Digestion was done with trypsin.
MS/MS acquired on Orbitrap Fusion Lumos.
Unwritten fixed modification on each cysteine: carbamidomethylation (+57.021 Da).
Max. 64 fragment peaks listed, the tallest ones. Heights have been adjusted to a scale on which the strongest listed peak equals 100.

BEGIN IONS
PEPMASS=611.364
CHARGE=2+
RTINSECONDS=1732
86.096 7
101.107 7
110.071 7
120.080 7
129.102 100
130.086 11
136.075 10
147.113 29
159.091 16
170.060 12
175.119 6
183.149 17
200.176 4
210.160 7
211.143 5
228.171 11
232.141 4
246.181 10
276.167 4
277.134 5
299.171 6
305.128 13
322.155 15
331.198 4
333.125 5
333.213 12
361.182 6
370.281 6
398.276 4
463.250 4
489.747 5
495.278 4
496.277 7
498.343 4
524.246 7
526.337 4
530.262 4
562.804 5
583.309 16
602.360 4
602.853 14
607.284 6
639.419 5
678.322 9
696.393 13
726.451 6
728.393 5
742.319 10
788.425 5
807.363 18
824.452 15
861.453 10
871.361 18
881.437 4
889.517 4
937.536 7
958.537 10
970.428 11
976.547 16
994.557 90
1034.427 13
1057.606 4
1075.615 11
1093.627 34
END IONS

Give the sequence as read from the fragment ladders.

The precursor's neutral mass is 1220.713 Da, given m/z 611.364 and charge 2+.

The y-ion series, read from the C-terminus, with a start of 19.018 (water plus a proton):
y1 147.113: +128.095 = K
y2 246.181: +99.068 = V
y3 333.213: +87.032 = S
y4 496.277: +163.064 = Y
y5 583.309: +87.032 = S
y6 696.393: +113.084 = L/I
y7 824.452: +128.059 = Q
y8 937.536: +113.084 = L/I
y9 994.557: +57.021 = G
y10 1093.627: +99.070 = V
Final y -> MH+: 128.09 = K

The b ladder begins at 1.007 (a proton) and is read from the N-terminus:
b2 228.171: +227.164 = a gap consistent with K + V
b4 398.276: +170.105 = a gap consistent with A + V, or G + L/I
b5 526.337: +128.061 = Q
b6 639.419: +113.082 = L/I
b7 726.451: +87.032 = S
b8 889.517: +163.066 = Y
b9 976.547: +87.030 = S
b10 1075.615: +99.068 = V
Taking water and the last b ion from MH+ leaves 128.10 = K

We match the spectrum to KVGLQLSYSVK, calculated mass 1220.713 Da. These steps cannot tell L from I.

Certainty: 99%
Peaks accounted for: 86.096 [L/I immonium] | 101.107 [a1] | 129.102 [y1-18] | 130.086 [y1-17] | 136.075 [Y immonium] | 147.113 [y1] | 200.176 [a2] | 210.160 [b2-18] | 211.143 [b2-17] | 228.171 [b2] | 246.181 [y2] | 299.171 [internal-GLQ] | 333.213 [y3] | 370.281 [a4] | 398.276 [b4] | 496.277 [y4] | 498.343 [a5] | 526.337 [b5] | 583.309 [y5] | 602.360 [precursor-18^2+] | 602.853 [precursor-17^2+] | 639.419 [b6] | 696.393 [y6] | 726.451 [b7] | 824.452 [y7] | 889.517 [b8] | 937.536 [y8] | 958.537 [b9-18] | 976.547 [b9] | 994.557 [y9] | 1057.606 [b10-18] | 1075.615 [b10] | 1093.627 [y10]